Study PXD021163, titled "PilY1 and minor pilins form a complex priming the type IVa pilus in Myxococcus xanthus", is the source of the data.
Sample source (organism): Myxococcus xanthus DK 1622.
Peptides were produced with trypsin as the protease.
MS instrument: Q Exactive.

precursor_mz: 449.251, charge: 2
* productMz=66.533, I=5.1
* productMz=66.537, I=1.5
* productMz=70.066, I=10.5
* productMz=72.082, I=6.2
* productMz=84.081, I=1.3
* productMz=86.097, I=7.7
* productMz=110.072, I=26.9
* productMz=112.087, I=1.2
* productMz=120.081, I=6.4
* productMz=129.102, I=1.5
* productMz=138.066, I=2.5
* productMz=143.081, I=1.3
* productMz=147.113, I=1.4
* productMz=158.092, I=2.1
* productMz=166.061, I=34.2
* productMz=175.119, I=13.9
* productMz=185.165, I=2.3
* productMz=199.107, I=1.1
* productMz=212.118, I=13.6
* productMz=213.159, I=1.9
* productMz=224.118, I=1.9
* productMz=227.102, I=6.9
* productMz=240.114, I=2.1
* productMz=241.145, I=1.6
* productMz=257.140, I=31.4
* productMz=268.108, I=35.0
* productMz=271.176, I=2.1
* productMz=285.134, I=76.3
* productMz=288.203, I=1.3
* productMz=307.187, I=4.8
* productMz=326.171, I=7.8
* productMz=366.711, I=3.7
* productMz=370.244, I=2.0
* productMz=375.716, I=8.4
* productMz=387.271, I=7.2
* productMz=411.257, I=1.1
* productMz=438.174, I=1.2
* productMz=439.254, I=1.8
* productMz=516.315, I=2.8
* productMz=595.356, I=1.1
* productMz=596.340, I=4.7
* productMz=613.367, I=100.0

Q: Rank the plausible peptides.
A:
* FHPEVLR | 99%

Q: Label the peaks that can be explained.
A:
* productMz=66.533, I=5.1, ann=?
* productMz=66.537, I=1.5, ann=?
* productMz=70.066, I=10.5, ann=imm. P
* productMz=72.082, I=6.2, ann=imm. V
* productMz=84.081, I=1.3, ann=?
* productMz=86.097, I=7.7, ann=imm. L/I
* productMz=110.072, I=26.9, ann=imm. H
* productMz=112.087, I=1.2, ann=imm. R-NH3
* productMz=120.081, I=6.4, ann=imm. F
* productMz=129.102, I=1.5, ann=?
* productMz=138.066, I=2.5, ann=?
* productMz=143.081, I=1.3, ann=?
* productMz=147.113, I=1.4, ann=?
* productMz=158.092, I=2.1, ann=y1-NH3
* productMz=166.061, I=34.2, ann=?
* productMz=175.119, I=13.9, ann=y1
* productMz=185.165, I=2.3, ann=int. VL-CO
* productMz=199.107, I=1.1, ann=int. PE-CO
* productMz=212.118, I=13.6, ann=?
* productMz=213.159, I=1.9, ann=int. VL
* productMz=224.118, I=1.9, ann=?
* productMz=227.102, I=6.9, ann=int. PE
* productMz=240.114, I=2.1, ann=?
* productMz=241.145, I=1.6, ann=?
* productMz=257.140, I=31.4, ann=a2
* productMz=268.108, I=35.0, ann=?
* productMz=271.176, I=2.1, ann=y2-NH3
* productMz=285.134, I=76.3, ann=b2
* productMz=288.203, I=1.3, ann=y2
* productMz=307.187, I=4.8, ann=y5^2+
* productMz=326.171, I=7.8, ann=int. PEV
* productMz=366.711, I=3.7, ann=y6-H2O^2+
* productMz=370.244, I=2.0, ann=y3-NH3
* productMz=375.716, I=8.4, ann=y6^2+
* productMz=387.271, I=7.2, ann=y3
* productMz=411.257, I=1.1, ann=?
* productMz=438.174, I=1.2, ann=?
* productMz=439.254, I=1.8, ann=int. PEVL
* productMz=516.315, I=2.8, ann=y4
* productMz=595.356, I=1.1, ann=y5-H2O
* productMz=596.340, I=4.7, ann=y5-NH3
* productMz=613.367, I=100.0, ann=y5